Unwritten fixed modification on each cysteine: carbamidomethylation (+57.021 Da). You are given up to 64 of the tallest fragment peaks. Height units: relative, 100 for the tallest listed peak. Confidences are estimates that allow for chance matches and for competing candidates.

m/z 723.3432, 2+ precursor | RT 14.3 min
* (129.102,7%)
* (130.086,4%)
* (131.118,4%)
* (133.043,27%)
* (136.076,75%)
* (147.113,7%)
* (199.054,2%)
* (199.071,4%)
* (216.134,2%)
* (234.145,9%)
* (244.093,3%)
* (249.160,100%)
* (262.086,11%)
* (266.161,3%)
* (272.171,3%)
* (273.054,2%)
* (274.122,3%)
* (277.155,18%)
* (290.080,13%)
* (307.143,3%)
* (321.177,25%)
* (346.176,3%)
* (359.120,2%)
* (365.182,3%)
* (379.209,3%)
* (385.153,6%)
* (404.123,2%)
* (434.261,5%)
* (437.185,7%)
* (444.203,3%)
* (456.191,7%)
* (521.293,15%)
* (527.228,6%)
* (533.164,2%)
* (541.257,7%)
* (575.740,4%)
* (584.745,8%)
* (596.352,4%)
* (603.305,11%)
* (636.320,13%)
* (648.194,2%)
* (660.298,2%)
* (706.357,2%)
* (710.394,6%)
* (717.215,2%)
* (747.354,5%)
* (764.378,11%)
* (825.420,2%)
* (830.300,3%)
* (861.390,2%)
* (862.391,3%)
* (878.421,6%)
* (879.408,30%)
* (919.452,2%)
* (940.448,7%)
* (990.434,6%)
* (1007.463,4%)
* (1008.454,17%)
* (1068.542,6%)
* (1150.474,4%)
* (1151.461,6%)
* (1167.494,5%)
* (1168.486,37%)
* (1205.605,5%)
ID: [Gln->pyro-Glu]-QLCAALQHPHCK, good, 90%
Monoisotopic mass: 1444.6704 Da; Backbone bonds with an ion: 7 of 11; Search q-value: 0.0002; Neutral mass: 1444.672 Da
Annotated peaks:
129.102	y1-18
130.086	y1-17
133.043	C(cam) immonium
147.113	y1
307.143	y2
385.153	b3
444.203	y3
456.191	b4
527.228	b5
541.257	y4
919.452	y7

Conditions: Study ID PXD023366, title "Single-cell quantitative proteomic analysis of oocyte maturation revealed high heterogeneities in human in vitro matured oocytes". Sampled organism(s): Homo sapiens. Conditions of this sample: material: oocyte (single cell); time: metaphase II; treatment: in vivo maturation. The protease here was trypsin. MS2 spectra: HCD, acquired on Q Exactive HF.